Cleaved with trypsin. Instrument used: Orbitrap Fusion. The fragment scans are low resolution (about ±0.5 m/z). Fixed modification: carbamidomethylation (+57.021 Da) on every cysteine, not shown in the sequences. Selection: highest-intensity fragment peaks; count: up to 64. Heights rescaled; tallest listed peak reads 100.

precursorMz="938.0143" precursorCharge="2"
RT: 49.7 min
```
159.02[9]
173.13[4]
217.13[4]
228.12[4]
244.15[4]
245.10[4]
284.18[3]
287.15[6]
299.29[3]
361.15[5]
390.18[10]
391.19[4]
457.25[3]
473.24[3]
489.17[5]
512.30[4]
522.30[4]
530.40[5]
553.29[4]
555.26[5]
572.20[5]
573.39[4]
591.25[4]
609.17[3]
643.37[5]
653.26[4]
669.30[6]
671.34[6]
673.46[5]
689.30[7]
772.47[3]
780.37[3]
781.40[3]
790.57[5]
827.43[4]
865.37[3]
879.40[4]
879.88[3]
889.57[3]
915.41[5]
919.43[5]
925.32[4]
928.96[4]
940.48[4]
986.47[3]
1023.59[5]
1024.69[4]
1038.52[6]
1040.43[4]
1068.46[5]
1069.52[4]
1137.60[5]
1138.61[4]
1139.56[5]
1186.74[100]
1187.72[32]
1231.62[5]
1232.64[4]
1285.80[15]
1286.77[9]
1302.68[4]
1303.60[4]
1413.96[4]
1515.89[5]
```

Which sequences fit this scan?
1. SICTQVPSLVFLLQNR, 0.99

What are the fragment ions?
* 530.40 = y4
* 790.57 = y6
* 889.57 = y7
* 1186.74 = y10
* 1285.80 = y11
* 1413.96 = y12
* 361.15 = b3
* 689.30 = b6
* 986.47 = b9
* 512.30 = y4-H2O
* 772.47 = y6-H2O
* 572.20 = b5-H2O
* 671.34 = b6-H2O
* 1068.46 = b10-NH3
* 173.13 = a2
* 1069.52 = b10-NH3 isotope
* 1187.72 = y10 isotope
* 1286.77 = y11 isotope